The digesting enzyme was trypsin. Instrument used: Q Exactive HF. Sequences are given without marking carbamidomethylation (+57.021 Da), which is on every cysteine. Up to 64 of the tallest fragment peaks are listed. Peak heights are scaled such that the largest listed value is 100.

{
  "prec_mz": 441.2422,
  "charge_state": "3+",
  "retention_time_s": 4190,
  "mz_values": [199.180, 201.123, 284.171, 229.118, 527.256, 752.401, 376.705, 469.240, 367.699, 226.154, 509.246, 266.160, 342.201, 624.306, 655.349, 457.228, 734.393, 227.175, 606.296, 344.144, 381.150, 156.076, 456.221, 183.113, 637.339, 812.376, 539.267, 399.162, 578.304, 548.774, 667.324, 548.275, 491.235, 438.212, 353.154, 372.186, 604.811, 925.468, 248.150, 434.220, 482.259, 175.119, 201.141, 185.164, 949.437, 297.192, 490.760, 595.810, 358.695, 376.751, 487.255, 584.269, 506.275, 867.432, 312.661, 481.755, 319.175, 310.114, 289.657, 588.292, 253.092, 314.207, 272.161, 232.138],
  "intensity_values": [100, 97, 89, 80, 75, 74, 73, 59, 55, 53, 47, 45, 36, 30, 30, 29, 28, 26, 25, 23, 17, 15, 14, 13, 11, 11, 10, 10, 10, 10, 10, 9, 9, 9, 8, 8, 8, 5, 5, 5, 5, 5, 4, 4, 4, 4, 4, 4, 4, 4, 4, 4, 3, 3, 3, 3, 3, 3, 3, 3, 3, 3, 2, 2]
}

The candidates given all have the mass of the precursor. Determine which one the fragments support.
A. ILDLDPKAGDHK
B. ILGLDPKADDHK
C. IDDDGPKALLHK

A fits best. Per candidate, the matched b and y ions number 13 for A, 4 for B and 6 for C.

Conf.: 99%
Matched peaks: a2+ = 199.180; int(LD-CO) = 201.123; y2+ = 284.171; int(LD) = 229.118; y5+ = 527.256; y7+ = 752.401; y7++ = 376.705; int(PKAGD) = 469.240; y7-H2O++ = 367.699; int(PK) = 226.154; y5-H2O+ = 509.246; y2-H2O+ = 266.160; b3+ = 342.201; y6+ = 655.349; int(LDLD) = 457.228; y7-H2O+ = 734.393; b2+ = 227.175; int(PKAGDH) = 606.296; int(DLD) = 344.144; int(AGDH) = 381.150; y4+ = 456.221; y6-H2O+ = 637.339; y10-H2O++ = 539.267; y10++ iso1 = 548.774; y10++ = 548.275; y4-H2O+ = 438.212; int(KAGD) = 372.186; y11++ = 604.811; y8++ = 434.220; int(PKA) = 297.192; y9++ = 490.760; y11-H2O++ = 595.810; y8+ = 867.432; y9-H2O++ = 481.755; y6-H2O++ = 319.175; int(GDH) = 310.114; int(DH) = 253.092; a3+ = 314.207